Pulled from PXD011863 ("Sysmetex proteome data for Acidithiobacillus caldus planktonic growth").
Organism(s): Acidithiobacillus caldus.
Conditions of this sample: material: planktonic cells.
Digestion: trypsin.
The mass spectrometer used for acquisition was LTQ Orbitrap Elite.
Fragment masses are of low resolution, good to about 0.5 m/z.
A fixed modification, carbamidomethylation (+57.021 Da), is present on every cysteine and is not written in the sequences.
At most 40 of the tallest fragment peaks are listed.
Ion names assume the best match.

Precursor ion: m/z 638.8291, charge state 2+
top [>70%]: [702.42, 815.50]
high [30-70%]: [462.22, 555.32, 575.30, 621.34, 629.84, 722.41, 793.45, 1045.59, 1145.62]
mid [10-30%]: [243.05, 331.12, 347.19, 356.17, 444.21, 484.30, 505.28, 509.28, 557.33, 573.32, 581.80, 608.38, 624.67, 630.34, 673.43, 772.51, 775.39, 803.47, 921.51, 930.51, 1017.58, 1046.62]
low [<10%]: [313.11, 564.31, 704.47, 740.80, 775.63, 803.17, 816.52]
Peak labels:
b2+: 243.05
y3+: 347.19
b3+: 356.17
y4-H2O+: 444.21
y4+: 462.22
b4+: 484.30
b5+: 555.32
y5-H2O+: 557.33
y5+: 575.30
prec-H2O++: 629.84
b6+: 702.42
y6-H2O+: 704.47
y6+: 722.41
y7-H2O+: 775.39
y7+: 793.45
b7+: 815.50
b7+ M+1: 816.52
y8+: 921.51
b8+: 930.51
b9+: 1017.58
b10+: 1145.62
Candidates:
1. [Carbamyl]-AQLQAFLDSQL, probability 90%
Modifications: carbamylation on the N-terminus; Formula: C56H89N15O19; Calculated monoisotopic mass: 1275.6459 Da; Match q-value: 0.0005; Order not shown by the fragments: A1-Q2